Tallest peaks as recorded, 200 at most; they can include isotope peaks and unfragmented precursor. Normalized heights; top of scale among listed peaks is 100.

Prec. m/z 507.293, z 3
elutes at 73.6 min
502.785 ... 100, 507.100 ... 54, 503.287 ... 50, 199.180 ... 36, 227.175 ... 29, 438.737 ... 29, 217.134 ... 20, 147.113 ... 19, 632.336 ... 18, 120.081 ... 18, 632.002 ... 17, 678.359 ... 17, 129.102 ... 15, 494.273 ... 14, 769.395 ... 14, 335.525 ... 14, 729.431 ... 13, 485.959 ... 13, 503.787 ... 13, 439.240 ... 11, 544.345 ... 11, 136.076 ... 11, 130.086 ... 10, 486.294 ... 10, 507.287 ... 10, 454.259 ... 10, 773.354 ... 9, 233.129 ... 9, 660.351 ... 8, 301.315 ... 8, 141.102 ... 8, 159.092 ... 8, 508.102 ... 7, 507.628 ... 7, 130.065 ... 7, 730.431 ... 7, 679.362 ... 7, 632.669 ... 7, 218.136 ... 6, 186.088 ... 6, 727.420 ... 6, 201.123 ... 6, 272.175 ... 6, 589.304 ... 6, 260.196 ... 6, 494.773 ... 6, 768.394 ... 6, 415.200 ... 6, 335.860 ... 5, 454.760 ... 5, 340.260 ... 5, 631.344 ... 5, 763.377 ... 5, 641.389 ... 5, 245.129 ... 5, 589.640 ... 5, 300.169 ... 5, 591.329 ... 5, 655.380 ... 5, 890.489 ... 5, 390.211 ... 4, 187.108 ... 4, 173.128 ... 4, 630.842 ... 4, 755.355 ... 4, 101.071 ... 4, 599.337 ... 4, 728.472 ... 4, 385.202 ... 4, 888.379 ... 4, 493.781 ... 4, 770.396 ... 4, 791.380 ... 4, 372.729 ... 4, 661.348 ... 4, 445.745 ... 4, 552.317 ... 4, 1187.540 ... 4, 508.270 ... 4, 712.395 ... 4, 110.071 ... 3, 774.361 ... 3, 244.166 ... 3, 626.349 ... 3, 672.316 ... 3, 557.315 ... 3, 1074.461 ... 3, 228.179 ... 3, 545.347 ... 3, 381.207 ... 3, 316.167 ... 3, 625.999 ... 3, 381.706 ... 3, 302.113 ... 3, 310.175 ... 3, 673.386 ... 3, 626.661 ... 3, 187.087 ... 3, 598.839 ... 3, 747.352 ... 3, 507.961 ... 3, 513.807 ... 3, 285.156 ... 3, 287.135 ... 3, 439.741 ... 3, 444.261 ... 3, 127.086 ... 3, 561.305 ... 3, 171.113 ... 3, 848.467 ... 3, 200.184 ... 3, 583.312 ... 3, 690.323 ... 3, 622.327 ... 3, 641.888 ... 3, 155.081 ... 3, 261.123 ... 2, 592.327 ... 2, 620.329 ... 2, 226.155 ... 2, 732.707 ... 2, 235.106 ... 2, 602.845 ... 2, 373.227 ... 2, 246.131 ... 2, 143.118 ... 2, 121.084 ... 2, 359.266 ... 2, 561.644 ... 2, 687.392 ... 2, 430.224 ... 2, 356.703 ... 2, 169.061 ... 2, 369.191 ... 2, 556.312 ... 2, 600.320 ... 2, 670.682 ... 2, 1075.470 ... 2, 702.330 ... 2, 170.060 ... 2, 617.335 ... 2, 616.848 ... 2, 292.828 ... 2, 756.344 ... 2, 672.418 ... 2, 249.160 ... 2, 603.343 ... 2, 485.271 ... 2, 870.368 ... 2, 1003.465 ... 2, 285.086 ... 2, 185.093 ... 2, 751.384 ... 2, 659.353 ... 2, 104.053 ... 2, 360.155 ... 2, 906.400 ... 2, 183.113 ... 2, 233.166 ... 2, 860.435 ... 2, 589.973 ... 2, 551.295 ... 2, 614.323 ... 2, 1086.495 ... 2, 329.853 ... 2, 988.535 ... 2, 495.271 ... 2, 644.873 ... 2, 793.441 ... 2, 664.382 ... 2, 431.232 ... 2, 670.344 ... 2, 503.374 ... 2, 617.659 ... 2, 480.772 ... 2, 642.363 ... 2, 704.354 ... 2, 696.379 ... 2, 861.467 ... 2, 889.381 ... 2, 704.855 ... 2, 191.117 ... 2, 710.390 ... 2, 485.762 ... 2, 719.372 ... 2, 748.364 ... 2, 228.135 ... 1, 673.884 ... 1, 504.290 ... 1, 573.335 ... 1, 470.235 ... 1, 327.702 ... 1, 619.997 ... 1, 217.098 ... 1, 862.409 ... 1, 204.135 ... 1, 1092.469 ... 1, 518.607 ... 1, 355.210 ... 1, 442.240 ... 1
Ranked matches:
- KPFAFSLGQGQVIK - 99%
Calculated monoisotopic mass: 1518.8558 Da
Explained intensity: 17%
Protein match: Peptidyl-prolyl cis-trans isomerase FKBP5 (Fkbp5, Q64378)
Protein's organism: Mus musculus
Residues the ladder does not order: F3-A4
Ion assignments: imm. Q at 101.071; imm. F at 120.081; imm. F 13C at 121.084; y1-H2O at 129.102; y1-NH3 at 130.086; y1 at 147.113; b2 at 226.155; y4++ at 244.166; y2 at 260.196; b3-H2O at 355.210; y7-NH3++ at 356.703; y3 at 359.266; b4 at 444.261; y5 at 544.345; y5 13C at 545.347; b5 at 591.329; b5 13C at 592.327; b12-NH3++ at 622.327; b12++ at 630.842; b12++ 13C at 631.344; y6-NH3 at 655.380; b6-H2O at 660.351; b6-H2O 13C at 661.348; b6 at 678.359; b6 13C at 679.362; y13++ at 696.379; y7-NH3 at 712.395; y7 at 729.431; y7 13C at 730.431; b8 at 848.467

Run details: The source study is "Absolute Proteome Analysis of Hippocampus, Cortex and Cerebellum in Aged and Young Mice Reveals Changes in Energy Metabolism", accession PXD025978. The sample analysed here came from Mus musculus. The digestion used trypsin. Note that the data were acquired on Q Exactive HF with HCD fragmentation.